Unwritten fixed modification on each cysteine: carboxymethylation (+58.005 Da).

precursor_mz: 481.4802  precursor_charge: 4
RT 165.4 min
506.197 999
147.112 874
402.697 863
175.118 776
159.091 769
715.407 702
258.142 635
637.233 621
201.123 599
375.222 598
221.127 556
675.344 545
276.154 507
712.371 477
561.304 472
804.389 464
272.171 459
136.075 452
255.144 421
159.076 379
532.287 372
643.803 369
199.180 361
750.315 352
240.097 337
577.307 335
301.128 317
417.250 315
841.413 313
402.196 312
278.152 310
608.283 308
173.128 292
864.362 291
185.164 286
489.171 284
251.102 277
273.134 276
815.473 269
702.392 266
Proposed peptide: SNM(ox)PHLSADIESAHIER
Chance of being right: 55%
Alternative assignments: something unlisted (45%)
Annotation: 175.118 = y1 | 417.250 = y3 | 712.371 = y6 | 841.413 = y7

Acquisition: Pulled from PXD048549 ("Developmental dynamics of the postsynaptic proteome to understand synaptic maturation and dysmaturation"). Species in the dataset: Callithrix jacchus and Mus musculus. Experimental condition: health: normal; time: adult; extract: postsynaptic density fraction. Enzyme: trypsin. The peptide ions were fragmented by HCD; the mass spectrometer was Q Exactive HF-X.